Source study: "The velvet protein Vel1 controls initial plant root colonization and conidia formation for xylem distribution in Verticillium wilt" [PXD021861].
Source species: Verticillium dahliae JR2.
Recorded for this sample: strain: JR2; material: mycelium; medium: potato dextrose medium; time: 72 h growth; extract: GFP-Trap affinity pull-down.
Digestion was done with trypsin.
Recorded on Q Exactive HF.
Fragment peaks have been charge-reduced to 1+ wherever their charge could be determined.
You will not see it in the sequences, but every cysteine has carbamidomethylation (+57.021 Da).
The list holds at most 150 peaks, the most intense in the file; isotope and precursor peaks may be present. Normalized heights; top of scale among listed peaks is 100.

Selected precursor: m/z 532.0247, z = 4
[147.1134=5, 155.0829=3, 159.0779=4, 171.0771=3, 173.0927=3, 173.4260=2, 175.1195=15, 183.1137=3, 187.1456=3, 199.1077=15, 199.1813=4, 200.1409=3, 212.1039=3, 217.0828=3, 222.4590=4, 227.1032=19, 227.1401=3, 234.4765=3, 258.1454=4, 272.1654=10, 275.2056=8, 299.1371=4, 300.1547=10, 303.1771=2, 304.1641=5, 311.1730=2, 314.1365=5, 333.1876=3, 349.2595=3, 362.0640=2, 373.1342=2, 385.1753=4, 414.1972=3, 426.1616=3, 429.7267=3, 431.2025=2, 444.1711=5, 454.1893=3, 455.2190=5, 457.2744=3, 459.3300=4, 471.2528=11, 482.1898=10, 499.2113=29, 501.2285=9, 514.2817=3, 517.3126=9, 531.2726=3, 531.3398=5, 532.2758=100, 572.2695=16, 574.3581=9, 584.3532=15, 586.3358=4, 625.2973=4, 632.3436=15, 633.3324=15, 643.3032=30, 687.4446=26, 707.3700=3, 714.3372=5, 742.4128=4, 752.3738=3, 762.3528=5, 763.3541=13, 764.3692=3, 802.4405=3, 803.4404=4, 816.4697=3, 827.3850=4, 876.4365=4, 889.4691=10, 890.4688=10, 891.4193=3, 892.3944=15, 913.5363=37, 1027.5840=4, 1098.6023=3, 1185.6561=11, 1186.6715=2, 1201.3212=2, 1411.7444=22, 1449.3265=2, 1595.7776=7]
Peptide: AKEGDAAAPESANPELDALKK
Match confidence: near certain
Modified residues: none
Chemical formula: C90H149N25O34
Calculated monoisotopic mass: 2124.0699 Da
Error: -0.1 ppm
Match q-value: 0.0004
Taxon: Verticillium dahliae
Stretches of unproven order: A1-K2, E3-D5, P9-E10, A18-L19
Assignments: 147.1134 (y1); 183.1137 (b2-NH3); 200.1409 (b2); 275.2056 (y2); 300.1547 (internal-LDA); 311.1730 (b3-H2O); 314.1365 (internal-PES); 373.1342 (internal-EGDA); 385.1753 (internal-APES); 457.2744 (y8^2); 459.3300 (y4); 471.2528 (y13^3); 501.2285 (b5); 572.2695 (b6); 574.3581 (y5); 625.2973 (b7-H2O); 643.3032 (b7); 687.4446 (y6); 714.3372 (b8); 816.4697 (y7); 913.5363 (y8); 1027.5840 (y9); 1098.6023 (y10); 1185.6561 (y11); 1411.7444 (y13)